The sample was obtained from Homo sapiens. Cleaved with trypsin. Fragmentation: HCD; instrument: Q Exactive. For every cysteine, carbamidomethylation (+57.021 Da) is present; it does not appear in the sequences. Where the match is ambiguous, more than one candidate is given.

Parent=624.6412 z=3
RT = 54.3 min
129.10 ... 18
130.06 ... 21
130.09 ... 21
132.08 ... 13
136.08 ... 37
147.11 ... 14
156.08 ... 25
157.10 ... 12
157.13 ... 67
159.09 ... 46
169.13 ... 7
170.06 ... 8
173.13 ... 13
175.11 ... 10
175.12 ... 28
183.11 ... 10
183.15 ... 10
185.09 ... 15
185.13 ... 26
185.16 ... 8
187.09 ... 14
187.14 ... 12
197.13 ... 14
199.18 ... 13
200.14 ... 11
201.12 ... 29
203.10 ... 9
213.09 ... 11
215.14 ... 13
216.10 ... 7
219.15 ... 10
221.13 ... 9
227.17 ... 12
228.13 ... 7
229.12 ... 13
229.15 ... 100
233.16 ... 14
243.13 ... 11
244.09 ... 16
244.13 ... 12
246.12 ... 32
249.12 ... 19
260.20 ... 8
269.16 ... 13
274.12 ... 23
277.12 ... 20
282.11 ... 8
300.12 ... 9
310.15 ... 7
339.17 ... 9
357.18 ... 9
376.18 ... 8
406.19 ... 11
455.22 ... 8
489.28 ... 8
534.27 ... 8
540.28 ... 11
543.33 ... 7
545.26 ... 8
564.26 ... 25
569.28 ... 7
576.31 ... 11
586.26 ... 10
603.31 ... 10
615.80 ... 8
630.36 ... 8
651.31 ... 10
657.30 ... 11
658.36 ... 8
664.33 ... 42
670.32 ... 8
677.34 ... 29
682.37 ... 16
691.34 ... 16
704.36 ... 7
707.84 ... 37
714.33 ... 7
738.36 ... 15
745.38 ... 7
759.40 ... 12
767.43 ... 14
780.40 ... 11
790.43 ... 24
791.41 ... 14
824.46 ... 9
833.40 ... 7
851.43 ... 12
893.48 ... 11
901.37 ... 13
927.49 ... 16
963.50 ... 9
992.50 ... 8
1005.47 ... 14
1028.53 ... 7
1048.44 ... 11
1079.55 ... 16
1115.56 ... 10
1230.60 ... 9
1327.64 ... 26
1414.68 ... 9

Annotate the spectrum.
y1 +K at 147.11 | y4 +SGD at 406.19 | y6 +SA at 564.26 | y7 +L at 677.34 | y8 +L at 790.43 | y9 +H at 927.49 | y10 +T at 1028.53 | y11 +S at 1115.56 | y12 +D at 1230.60 | y12++ at 615.80 | y13 +P at 1327.64 | y13++ at 664.33 | y14 +S at 1414.68 | y14++ at 707.84 | b2 +AI at 185.13 | b5 +SWS at 545.26 | y1-H2O at 129.10 | y1-NH3 at 130.09 | y2-H2O at 244.13 | y6-NH3++ at 274.12 | a2 at 157.13 | internal-ASG at 216.10 | internal-SPD-H2O at 282.11 | internal-SPD at 300.12 | imm(W) at 159.09

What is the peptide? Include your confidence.
AISWSPDSTHLLSASGDK (prob. 0.99)

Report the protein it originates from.
WD repeat-containing protein 1 (WDR1, O75083), residues 239 to 256.

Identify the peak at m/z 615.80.
The peak at m/z 615.80 is the ion y12++, which here means the last 12 residues (DSTHLLSASGDK), charge 2+.